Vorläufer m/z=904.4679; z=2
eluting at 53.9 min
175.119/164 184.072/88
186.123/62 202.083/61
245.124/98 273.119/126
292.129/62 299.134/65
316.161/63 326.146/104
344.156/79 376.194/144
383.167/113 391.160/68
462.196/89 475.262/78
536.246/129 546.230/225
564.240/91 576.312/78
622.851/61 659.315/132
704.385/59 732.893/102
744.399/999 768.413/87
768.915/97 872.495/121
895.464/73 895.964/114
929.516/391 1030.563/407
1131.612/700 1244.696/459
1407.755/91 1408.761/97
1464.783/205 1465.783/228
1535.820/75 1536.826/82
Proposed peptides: {"GSGAAGYLTTGKPATVSNR": 0.99}
Molecular formula: C76H126N24O27 | Precursor error: -0.7 ppm | Explained intensity: 97% | Protein: Glutamate racemase (murI, Q5LS93) | Position in protein: 237-255 | Species: Ruegeria pomeroyi | Stretches of unproven order: G1-G3, P13-A14, S17-N18
Ions assigned:
175.119/164(y1) 184.072/88(b3-H2O)
186.123/62(internal-GK) 202.083/61(b3)
245.124/98(a4) 273.119/126(b4)
292.129/62(internal-AGY) 299.134/65(?)
316.161/63(a5) 326.146/104(b5-H2O)
344.156/79(b5) 376.194/144(y3)
383.167/113(b6-H2O) 391.160/68(?)
462.196/89(?) 475.262/78(y4)
536.246/129(a7) 546.230/225(b7-H2O)
564.240/91(b7) 576.312/78(y5)
622.851/61(y12++) 659.315/132(b8-H2O)
704.385/59(y13++) 732.893/102(y14++)
744.399/999(y7) 768.413/87(y15++)
768.915/97(y15++ iso1) 872.495/121(y8)
895.464/73(precursor-H2O++) 895.964/114(precursor-NH3++)
929.516/391(y9) 1030.563/407(y10)
1131.612/700(y11) 1244.696/459(y12)
1407.755/91(y13) 1408.761/97(y13 iso1)
1464.783/205(y14) 1465.783/228(y14 iso1)
1535.820/75(y15) 1536.826/82(y15 iso1)

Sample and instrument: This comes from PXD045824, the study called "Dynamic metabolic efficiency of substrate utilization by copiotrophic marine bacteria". Organisms in this study: Alteromonas macleodii and Ruegeria pomeroyi DSS-3. Conditions of this sample: strain: DSS-3; material: cells; medium: glucose + acetate. Protein digestion was performed with trypsin. Instrument = Orbitrap Fusion.